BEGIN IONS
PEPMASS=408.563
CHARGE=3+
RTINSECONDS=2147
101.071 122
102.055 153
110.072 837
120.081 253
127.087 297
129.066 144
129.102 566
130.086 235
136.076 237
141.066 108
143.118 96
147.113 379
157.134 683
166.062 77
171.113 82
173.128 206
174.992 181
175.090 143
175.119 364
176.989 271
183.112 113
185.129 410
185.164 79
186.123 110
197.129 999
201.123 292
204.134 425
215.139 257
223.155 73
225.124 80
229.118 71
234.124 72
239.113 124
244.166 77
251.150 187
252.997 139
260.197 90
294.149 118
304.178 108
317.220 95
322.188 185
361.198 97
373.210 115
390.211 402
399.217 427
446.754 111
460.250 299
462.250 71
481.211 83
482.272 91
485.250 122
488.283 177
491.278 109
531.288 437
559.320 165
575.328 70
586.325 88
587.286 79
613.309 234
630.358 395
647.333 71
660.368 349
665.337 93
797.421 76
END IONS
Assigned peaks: 147.113 = y(1); 204.134 = y(2); 317.220 = y(3); 488.283 = y(5); 559.320 = y(6); 660.368 = y(7); 797.421 = y(8); 399.217 = y(8)(2+); 304.178 = y(9)(3+); 491.278 = y(10)(2+); 129.102 = y(1)-H2O; 130.086 = y(1)-NH3; 186.123 = y(2)-H2O; 390.211 = y(8)-H2O(2+); 446.754 = y(9)-H2O(2+); 482.272 = y(10)-H2O(2+); 225.124 = b(2)-H2O; 102.055 = a(1); 215.139 = a(2); 322.188 = internal-ALH; 110.072 = imm(H)
Assignment: ELALHTAGNIGK
Probability: 0.99
Elemental formula: C53H90N16O17 | Theoretical neutral mass: 1222.6670 Da | Share of listed intensity explained: 39% | Backbone bonds with an ion: 9 of 11 | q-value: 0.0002 | Source protein: Ribosome biogenesis protein NOP53 (CG1785, Q9W3C2) | Protein's organism: Drosophila melanogaster | Precursor neutral mass: 1222.667 Da | Residues whose order the peaks leave open: E1-L2, G8-N9

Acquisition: The sample originates from Drosophila melanogaster. Protease for the digest: trypsin. Fragmentation by HCD; spectra measured on Q Exactive.